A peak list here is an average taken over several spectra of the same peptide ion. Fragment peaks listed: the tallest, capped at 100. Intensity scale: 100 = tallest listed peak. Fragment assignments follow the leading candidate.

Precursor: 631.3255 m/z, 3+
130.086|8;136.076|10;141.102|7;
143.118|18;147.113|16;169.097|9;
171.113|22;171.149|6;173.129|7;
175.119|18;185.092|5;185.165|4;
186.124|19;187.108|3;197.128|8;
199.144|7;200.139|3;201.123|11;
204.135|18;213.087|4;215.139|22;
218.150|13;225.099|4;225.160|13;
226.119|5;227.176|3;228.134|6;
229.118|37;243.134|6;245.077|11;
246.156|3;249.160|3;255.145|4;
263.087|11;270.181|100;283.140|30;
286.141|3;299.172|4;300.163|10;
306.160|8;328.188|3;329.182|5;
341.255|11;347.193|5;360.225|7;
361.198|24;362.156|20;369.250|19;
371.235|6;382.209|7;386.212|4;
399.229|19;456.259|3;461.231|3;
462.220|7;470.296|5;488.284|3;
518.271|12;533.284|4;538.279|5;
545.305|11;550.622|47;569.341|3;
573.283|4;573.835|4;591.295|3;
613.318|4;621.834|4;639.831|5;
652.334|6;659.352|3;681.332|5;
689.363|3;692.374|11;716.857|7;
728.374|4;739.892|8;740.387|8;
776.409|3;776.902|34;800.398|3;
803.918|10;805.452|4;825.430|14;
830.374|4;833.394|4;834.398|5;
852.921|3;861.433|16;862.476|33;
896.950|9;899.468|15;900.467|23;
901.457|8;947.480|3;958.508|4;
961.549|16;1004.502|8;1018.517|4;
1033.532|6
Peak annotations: 175.119 y1, 386.212 y3, 533.284 y4, 639.831 y11 2+, 689.363 y12 2+, 739.892 y13 2+, 803.918 y15 2+, 861.433 y16 2+, 896.950 y17 2+, 171.113 b2, 286.141 b3, 901.457 b10, 852.921 y16-NH3 2+, 143.118 a2, 740.387 y13 2+ M+1
Putative IDs:
#1 VADGATVVSTSTRNFPNR (fairly high, 90%)
PTMs: none
Elemental formula: C79H130N26O28
Share of listed intensity explained: 13%
Order not fixed by the main ion series: G4-A5, V8-T10, S11-N14, P16-N17

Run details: Sampled organism(s): Escherichia coli. Fragmented by HCD.